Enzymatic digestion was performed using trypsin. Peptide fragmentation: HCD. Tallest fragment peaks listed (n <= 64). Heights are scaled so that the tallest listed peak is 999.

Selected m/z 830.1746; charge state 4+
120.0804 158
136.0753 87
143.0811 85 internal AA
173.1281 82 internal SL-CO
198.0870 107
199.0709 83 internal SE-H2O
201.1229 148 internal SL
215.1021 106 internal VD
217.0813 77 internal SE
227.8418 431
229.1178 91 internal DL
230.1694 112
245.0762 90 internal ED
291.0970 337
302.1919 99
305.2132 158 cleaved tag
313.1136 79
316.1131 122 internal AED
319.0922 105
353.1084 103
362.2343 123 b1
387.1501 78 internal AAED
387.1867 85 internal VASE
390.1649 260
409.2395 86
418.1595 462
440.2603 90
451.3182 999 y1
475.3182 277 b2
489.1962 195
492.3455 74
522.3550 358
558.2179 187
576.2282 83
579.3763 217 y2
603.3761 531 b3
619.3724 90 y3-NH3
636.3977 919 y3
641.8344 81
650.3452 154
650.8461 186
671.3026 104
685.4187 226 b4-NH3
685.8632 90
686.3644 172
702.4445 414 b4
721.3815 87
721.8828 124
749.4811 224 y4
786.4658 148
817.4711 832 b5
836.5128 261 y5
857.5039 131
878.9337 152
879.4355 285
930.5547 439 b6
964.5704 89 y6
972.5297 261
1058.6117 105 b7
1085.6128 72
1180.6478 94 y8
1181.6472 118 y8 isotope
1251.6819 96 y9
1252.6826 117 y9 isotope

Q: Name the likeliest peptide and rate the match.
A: (tmtpro)-GLQVDLQS(ph)DGAAAEDIVASEQSLGQK(tmtpro) (very strong)